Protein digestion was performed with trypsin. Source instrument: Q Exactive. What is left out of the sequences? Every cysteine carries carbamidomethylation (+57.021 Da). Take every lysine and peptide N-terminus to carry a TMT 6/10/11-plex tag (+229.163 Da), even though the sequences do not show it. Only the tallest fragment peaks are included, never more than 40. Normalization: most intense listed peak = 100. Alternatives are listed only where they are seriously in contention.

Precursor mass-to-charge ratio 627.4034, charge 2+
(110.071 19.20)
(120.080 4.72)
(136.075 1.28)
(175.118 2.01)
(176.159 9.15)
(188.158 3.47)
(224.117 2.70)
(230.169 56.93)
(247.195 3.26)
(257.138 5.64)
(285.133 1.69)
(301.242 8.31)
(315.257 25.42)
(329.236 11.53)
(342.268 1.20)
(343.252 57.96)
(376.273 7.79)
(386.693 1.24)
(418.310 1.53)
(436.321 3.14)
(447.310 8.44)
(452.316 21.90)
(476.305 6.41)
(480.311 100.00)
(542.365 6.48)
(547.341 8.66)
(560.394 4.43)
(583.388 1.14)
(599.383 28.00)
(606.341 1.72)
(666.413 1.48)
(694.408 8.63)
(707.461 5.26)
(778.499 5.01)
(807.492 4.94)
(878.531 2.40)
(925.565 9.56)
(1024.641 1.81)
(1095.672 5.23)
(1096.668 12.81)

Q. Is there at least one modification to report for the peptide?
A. No, nothing to report.

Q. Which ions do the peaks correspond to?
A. 376.27 [y1 +K]; 447.31 [y2 +A]; 560.39 [y3 +I]; 707.46 [y4 +F]; 778.50 [y5 +A]; 925.57 [y6 +F]; 329.24 [b1 +V]; 476.31 [b2 +F]; 547.34 [b3 +A]; 694.41 [b4 +F]; 807.49 [b5 +I]; 878.53 [b6 +A]; 301.24 [a1]; 666.41 [a4]; 120.08 [F immonium]; 230.17 [whole tag]

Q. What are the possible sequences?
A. VFAFIAK
Estimated probability: 0.99

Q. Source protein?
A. PID domain-containing protein (NEMVEDRAFT_v1g80887, A7RG70), residues 84 to 90.

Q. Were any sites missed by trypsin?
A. No site was missed.

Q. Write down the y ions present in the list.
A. y1, y2, y3, y4, y5 and y6.

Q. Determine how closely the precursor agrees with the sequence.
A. Referenced to the computed m/z of 627.4047, the error is -2.1 ppm.